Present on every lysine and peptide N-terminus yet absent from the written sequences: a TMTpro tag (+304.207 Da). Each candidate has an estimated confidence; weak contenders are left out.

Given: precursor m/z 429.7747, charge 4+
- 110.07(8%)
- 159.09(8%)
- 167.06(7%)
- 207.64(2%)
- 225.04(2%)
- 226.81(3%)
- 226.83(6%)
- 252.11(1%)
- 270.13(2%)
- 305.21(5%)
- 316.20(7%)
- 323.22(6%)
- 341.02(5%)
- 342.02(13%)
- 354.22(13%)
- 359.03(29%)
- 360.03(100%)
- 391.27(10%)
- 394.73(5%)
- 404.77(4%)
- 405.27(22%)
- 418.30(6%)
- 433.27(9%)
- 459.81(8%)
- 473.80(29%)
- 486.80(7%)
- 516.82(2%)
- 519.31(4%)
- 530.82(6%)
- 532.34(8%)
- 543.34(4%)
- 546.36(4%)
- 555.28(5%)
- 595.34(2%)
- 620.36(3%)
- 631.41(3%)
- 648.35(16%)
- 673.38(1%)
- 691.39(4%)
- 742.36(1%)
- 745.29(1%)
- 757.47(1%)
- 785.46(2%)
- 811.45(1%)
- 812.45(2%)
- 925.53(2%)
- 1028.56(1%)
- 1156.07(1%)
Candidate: LNVIDLHKR
Est. probability: 90%
Calculated mass: 1715.0703 Da
Mass error: -0.4 ppm
Intensity explained: 11%
Bond coverage: 4 of 8
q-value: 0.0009
Precursor neutral mass: 1715.070 Da
Stretches of unproven order: D5-R9
Fragment assignments:
- 110.07(8%) imm. H
- 159.09(8%) unassigned
- 167.06(7%) unassigned
- 207.64(2%) unassigned
- 225.04(2%) unassigned
- 226.81(3%) unassigned
- 226.83(6%) unassigned
- 252.11(1%) unassigned
- 270.13(2%) unassigned
- 305.21(5%) cleaved tag
- 316.20(7%) unassigned
- 323.22(6%) unassigned
- 341.02(5%) unassigned
- 342.02(13%) unassigned
- 354.22(13%) unassigned
- 359.03(29%) unassigned
- 360.03(100%) unassigned
- 391.27(10%) unassigned
- 394.73(5%) unassigned
- 404.77(4%) unassigned
- 405.27(22%) unassigned
- 418.30(6%) b1
- 433.27(9%) unassigned
- 459.81(8%) unassigned
- 473.80(29%) unassigned
- 486.80(7%) y5++
- 516.82(2%) unassigned
- 519.31(4%) unassigned
- 530.82(6%) unassigned
- 532.34(8%) b2
- 543.34(4%) y6++
- 546.36(4%) unassigned
- 555.28(5%) unassigned
- 595.34(2%) unassigned
- 620.36(3%) unassigned
- 631.41(3%) b3
- 648.35(16%) unassigned
- 673.38(1%) unassigned
- 691.39(4%) unassigned
- 742.36(1%) unassigned
- 745.29(1%) unassigned
- 757.47(1%) unassigned
- 785.46(2%) unassigned
- 811.45(1%) unassigned
- 812.45(2%) unassigned
- 925.53(2%) unassigned
- 1028.56(1%) unassigned
- 1156.07(1%) unassigned

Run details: Protease used: trypsin. Acquisition was done on Orbitrap Fusion Lumos.